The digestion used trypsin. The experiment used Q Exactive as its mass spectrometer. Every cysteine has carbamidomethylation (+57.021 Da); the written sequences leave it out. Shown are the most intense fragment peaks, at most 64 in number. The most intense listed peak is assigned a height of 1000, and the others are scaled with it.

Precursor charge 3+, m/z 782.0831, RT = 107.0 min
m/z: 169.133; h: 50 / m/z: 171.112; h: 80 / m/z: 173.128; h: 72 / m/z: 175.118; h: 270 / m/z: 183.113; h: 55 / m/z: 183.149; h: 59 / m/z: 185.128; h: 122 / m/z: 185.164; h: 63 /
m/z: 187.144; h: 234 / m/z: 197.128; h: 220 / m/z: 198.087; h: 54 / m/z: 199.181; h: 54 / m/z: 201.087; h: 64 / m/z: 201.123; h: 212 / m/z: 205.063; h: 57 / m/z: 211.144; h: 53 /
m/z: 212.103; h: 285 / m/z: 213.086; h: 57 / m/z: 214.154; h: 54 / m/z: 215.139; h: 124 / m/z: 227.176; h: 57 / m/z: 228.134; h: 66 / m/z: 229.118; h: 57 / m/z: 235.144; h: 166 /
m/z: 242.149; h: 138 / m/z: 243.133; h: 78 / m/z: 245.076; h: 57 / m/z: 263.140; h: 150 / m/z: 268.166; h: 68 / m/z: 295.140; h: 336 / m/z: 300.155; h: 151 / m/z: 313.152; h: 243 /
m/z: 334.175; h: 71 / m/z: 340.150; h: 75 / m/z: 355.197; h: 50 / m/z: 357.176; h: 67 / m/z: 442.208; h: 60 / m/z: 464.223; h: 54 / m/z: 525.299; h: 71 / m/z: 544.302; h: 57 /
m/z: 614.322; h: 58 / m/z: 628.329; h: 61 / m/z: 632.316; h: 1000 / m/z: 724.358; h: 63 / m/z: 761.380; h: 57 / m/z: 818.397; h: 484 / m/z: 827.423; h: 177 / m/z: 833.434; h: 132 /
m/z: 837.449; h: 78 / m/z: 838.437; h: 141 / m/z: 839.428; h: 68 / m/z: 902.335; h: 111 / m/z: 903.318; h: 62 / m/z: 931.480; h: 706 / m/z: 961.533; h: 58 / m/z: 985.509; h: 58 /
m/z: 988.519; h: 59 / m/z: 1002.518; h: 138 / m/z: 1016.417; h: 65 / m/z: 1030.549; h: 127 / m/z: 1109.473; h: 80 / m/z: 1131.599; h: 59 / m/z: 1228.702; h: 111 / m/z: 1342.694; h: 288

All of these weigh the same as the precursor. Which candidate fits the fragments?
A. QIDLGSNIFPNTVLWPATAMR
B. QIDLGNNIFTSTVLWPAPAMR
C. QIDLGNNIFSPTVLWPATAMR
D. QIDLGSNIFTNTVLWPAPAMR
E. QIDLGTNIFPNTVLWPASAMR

E, which is QIDLGTNIFPNTVLWPASAMR.

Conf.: fairly high
Fragment matches: 175.118 is y1, 464.223 is y4, 632.316 is y6, 818.397 is y7, 931.480 is y8, 1030.549 is y9, 1131.599 is y10, 1342.694 is y12, 242.149 is b2, 357.176 is b3, 628.329 is b6, 1002.518 is b9, 614.322 is y11-18^2, 340.150 is b3-17, 724.358 is b7-18, 837.449 is b8-18, 838.437 is b8-17, 214.154 is a2, 171.112 is int. LG, 173.128 is int. TV-28, 183.113 is int. TV-18, 201.123 is int. TV, 212.103 is int. PN, 228.134 is int. NI, 229.118 is int. ID, 295.140 is int. PNT-18, 313.152 is int. PNT, 442.208 is int. WPAS, 525.299 is int. PNTVL